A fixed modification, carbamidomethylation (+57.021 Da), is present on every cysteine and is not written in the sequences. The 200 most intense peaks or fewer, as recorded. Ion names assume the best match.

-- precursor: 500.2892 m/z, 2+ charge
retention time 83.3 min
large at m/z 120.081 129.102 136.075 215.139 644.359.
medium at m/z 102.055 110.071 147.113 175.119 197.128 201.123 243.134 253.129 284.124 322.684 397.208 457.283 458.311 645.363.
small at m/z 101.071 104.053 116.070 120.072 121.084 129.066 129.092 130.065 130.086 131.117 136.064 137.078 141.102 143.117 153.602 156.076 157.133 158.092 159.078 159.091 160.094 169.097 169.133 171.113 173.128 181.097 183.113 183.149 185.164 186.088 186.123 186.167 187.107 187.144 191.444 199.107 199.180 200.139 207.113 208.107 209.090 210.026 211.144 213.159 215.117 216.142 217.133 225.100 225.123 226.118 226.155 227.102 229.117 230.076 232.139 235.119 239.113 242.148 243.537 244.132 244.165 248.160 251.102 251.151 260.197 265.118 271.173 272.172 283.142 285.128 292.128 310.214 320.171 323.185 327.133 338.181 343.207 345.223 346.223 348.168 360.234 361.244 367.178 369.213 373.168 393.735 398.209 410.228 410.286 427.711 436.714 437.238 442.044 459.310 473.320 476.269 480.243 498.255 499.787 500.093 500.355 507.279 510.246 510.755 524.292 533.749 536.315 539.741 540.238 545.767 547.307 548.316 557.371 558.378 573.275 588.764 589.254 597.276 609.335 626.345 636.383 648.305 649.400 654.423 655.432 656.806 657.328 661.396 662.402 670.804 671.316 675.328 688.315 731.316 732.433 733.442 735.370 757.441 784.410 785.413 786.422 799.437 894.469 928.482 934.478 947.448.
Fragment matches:
147.11 y_1
248.16 y_2
361.24 y_3
476.27 y_4
547.31 y_5
644.36 y_6
322.68 y_6^2+
757.44 y_7
243.13 b_2
129.10 y_1-H2O
130.09 y_1-NH3
626.35 y_6-H2O
225.12 b_2-H2O
102.06 a_1
215.14 a_2
284.12 PAD internal
397.21 IPAD internal
498.26 PADLT internal
216.14 a_2 13C
285.13 PAD internal 13C
323.19 y_6^2+ 13C
398.21 IPAD internal 13C
645.36 y_6 13C
Peptide call: ELIPADLTK (good, 95%)
PTMs: none | Chemical formula: C45H78N10O15 | Explained intensity: 34% | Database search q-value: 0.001 | Order taken from the database: E1-L2

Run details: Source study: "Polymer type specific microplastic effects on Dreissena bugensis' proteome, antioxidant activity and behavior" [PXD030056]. Derived from Dreissena rostriformis bugensis. Conditions of this sample: material: digestive gland. The proteins underwent trypsin digestion. Instrument = Q Exactive HF-X.